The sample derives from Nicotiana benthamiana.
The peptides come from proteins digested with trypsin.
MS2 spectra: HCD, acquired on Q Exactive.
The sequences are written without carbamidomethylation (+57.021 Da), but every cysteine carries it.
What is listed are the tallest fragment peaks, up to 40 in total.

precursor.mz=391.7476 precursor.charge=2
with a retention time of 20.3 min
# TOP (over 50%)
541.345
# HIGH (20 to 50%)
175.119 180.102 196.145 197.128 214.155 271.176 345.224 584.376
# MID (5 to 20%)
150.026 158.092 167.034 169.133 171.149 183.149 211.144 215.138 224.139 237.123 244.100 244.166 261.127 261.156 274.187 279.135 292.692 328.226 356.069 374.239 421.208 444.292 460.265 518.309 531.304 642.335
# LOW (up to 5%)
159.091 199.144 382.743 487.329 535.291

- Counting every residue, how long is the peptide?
  Residues: 7.

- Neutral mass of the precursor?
  By the relation M = (m/z − 1.00728) × 2, M is 781.481 Da.

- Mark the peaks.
  y1 at 175.119; y3 at 345.224; y4 at 444.292; y5 at 541.345; y5^2 at 271.176; y1-NH3 at 158.092; b2-H2O at 224.139; a2 at 214.155; prec-H2O^2 at 382.743

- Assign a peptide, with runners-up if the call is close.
  QLPVGLR - high, 99%

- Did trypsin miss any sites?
  The peptide contains none.

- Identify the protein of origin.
  Uncharacterized protein LOC104239698 isoform X1 (LOC104239698, A0A1U7Y0E6, Nicotiana sylvestris), residues 1019 to 1025; it is shared, with other genes numbering 2.